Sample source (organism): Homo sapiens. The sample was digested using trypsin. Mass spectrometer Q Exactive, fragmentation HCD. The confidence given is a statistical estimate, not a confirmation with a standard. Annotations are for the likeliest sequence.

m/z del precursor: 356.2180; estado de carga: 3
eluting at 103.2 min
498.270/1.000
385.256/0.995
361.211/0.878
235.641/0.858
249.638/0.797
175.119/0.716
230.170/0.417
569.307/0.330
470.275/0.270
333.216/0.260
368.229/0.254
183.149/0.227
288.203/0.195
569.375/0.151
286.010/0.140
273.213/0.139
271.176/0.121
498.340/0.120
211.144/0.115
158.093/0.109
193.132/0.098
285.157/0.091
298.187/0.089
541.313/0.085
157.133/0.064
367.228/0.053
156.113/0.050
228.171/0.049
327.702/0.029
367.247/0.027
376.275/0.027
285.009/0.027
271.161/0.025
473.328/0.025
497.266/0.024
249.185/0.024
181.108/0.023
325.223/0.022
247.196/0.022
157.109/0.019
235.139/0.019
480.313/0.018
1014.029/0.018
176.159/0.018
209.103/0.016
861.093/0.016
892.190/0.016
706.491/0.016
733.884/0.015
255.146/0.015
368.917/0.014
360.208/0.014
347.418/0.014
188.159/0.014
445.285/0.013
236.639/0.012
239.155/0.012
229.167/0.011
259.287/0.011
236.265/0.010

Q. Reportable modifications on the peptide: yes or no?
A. Yes. Modification entry: a TMT 6/10/11-plex tag on the N-terminus.

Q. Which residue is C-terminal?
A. Arginine, symbol R.

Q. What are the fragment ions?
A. y1 at 175.12, y2 at 288.20, y3 at 385.26, y3^2 at 193.13, y4 at 498.34, y5 at 569.38, b1 at 361.21, b2 at 498.27, b2^2 at 249.64, b3 at 569.31, b3^2 at 285.16, y1-18 at 157.11, y1-17 at 158.09, y2-17 at 271.18, y3-18 at 367.25, y3-17 at 368.23, a1 at 333.22, a2 at 470.28, a3 at 541.31, int(HA-28) at 181.11, int(IP-28) at 183.15, int(HA) at 209.10, int(IP) at 211.14, intact tag at 230.17

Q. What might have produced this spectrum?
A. (+229.16)-MHAIPLR (99%)

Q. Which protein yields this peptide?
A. Guanine nucleotide-binding protein subunit beta-4 (GNB4, Q9HAV0), residues 90 to 96.

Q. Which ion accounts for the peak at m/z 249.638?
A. Peak m/z 249.638 -> b2^2: the first 2 residues (MH), charge 2+.

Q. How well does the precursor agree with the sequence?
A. The calculated m/z comes out at 356.2179, for an error of +0.2 ppm.

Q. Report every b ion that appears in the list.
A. b1, b2 and b3.